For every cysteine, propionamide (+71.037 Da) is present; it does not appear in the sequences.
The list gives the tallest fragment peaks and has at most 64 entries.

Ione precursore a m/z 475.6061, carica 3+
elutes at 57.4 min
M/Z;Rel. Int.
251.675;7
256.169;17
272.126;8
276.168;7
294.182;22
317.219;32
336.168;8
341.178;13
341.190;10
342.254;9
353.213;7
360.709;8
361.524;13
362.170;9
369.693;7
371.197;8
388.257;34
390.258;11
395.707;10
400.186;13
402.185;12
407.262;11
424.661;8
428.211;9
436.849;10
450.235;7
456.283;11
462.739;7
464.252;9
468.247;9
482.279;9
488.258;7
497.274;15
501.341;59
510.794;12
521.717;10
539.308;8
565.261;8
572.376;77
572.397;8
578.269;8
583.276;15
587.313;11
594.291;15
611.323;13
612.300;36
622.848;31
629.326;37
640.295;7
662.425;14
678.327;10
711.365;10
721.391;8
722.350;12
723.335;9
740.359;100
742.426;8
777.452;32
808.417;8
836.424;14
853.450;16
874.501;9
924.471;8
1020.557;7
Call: (-18.01)-EGSLKDQLALAIGK (prob. 65%)
Measured neutral mass: 1423.796 Da
Peak assignments:
y3	317.219
b7-NH3++	362.170
y4	388.257
y8++	407.262
b9++	462.739
b5	497.274
y5	501.341
y6	572.376
b6-H2O	594.291
b6	612.300
b7-H2O	722.350
b7-NH3	723.335
b7	740.359
b8-NH3	836.424
b8	853.450
b9	924.471

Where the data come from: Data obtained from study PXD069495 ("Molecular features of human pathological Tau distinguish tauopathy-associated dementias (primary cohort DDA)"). Sample source (organism): Homo sapiens. Sample details: material: cerebral cortex; clinical group: chronic traumatic encephalopathy; extract: sarkosyl-insoluble fraction. Protease for the digest: trypsin. Run on timsTOF Pro.